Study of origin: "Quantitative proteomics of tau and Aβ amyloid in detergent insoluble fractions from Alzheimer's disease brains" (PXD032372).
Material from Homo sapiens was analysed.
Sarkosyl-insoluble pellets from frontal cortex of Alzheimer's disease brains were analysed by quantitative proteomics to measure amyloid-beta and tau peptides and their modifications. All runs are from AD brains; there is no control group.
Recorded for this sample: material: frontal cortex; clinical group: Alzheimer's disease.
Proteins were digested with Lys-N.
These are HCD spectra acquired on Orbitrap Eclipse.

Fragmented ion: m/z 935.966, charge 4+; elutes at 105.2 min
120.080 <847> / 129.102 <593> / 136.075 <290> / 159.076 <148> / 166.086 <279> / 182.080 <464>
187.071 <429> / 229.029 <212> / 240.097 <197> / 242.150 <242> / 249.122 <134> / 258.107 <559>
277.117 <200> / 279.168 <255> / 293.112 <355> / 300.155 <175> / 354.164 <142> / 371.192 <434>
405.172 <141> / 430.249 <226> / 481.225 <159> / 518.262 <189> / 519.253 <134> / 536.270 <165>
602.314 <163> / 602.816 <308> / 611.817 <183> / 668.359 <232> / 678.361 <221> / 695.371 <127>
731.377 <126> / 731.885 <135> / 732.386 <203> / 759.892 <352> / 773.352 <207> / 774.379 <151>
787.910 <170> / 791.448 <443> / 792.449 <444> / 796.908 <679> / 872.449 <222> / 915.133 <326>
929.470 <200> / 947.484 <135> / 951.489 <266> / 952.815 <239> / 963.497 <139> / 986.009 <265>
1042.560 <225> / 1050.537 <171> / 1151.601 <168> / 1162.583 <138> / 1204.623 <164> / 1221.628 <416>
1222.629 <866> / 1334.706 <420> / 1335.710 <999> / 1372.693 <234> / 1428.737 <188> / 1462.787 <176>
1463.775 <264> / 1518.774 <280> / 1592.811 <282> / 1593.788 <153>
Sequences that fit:
1. KVFDEFK[Carbamidomethyl]PLVEEPQNLIKQNC[Carbamidomethyl]ELFEQLGEY (confidence 15%)
2. KVFD[Carbamidomethyl]EFKPLVEEPQNLIKQNC[Carbamidomethyl]ELFEQLGEY (confidence 10%)
3. KVFDE[Carbamidomethyl]FKPLVEEPQNLIKQNC[Carbamidomethyl]ELFEQLGEY (confidence 10%)
Marked peaks under the best match:
120.08 F immonium
136.08 Y immonium
182.08 y1
293.11 y2-H2O
300.16 internal LGE
371.19 internal EQL
405.17 internal FEQ
481.23 y4
518.26 internal LFEQ
695.37 b11 2+
759.89 b12 2+
872.45 b14 2+
915.13 b22 3+
929.47 b15 2+
951.49 b7
952.82 b23 3+
986.01 b16 2+
1042.56 b17 2+
1428.74 b23 2+
1518.77 b12